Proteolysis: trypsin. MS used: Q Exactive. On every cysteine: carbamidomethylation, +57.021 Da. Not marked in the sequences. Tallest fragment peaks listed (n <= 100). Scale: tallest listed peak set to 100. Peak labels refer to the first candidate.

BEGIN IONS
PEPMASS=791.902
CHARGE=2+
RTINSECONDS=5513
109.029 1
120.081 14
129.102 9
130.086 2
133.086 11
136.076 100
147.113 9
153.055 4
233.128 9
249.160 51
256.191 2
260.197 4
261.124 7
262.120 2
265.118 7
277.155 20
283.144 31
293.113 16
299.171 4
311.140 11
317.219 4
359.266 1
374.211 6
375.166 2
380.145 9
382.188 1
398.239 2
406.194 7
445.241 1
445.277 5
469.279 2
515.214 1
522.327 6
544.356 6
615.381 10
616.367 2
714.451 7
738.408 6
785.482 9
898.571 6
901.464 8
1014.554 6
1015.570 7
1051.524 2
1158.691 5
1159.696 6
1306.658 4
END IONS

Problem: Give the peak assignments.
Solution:
y1-H2O	129.102
y1-NH3	130.086
Imm-Y	136.076
y1	147.113
a2	249.160
y2	260.197
internal YT	265.118
b2	277.155
internal YE	293.113
y3	359.266
internal YTD	380.145
internal IYE	406.194
y4	522.327
y6	738.408
y7	901.464
y8	1014.554
y10	1306.658

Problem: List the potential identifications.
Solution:
1) YIYELYTDYVLK (confidence 99%)

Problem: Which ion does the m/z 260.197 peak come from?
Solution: m/z 260.197 = y2; the last 2 residues (LK), charge 1+.

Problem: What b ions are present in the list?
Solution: b2.

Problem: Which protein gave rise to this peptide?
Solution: Trafficking protein particle complex subunit (TRAPPC4, Q9LZ97), residues 97 to 108; it is shared, with other genes numbering 1.

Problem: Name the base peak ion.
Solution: The peak at m/z 136.076 is the ion Imm-Y, which here means the immonium ion of tyrosine.